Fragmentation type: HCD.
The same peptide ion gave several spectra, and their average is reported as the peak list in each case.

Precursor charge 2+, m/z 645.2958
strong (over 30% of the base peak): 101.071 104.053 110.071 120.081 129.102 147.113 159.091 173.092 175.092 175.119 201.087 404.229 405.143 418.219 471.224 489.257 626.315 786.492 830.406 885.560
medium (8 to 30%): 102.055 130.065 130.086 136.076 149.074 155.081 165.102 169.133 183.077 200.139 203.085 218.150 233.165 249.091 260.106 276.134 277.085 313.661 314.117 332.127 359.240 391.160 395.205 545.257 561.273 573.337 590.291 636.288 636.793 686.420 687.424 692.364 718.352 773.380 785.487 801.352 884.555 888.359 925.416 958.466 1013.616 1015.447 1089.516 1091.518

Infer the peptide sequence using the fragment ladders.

The 2+ precursor at m/z 645.2958 corresponds to a neutral mass of 1288.577 Da.

Beginning at water plus a proton (19.018), read the y ions from the C-terminus:
y1 175.119: +156.101 = R
y3 418.219: +243.100 = a mass that would fit D + Q, or E + N, or G + W
y4 489.257: +71.038 = A
y5 626.315: +137.058 = H
y6 773.380: +147.065 = F
y7 830.406: +57.026 = G
y8 958.466: +128.060 = Q
y9 1089.516: +131.050 = M
From the last y ion up to MH+: 200.07 = a mass that would fit A + E, or C + P

Reading from the N-terminal end, the b series starts at a proton (1.007):
b2 201.087: +200.080 = a mass that would fit A + E, or C + P
b3 332.127: +131.040 = M

Sequence with mass gaps: [200.080 Da]MQGFHA[243.100 Da]R.

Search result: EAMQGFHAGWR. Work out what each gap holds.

- EA: calculated 200.080, observed 200.080
- GW: calculated 243.101, observed 243.100
Total: 1288.577 Da calculated, 1288.577 Da from the precursor.

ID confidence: 99%
Peak annotations: 175.119 = y1+, 418.219 = y3+, 489.257 = y4+, 626.315 = y5+, 313.661 = y5++, 773.380 = y6+, 830.406 = y7+, 958.466 = y8+, 1089.516 = y9+, 545.257 = y9++, 201.087 = b2+, 332.127 = b3+, 471.224 = y8-NH3++, 183.077 = b2-H2O+, 314.117 = b3-H2O+, 102.055 = a1+, 173.092 = a2+, 636.288 = precursor-H2O++, 175.092 = internal-AM-CO, 203.085 = internal-AM, 260.106 = internal-MQ, 101.071 = immonium Q, 104.053 = immonium M, 110.071 = immonium H, 120.081 = immonium F, 159.091 = immonium W, 636.793 = precursor-H2O++ M+1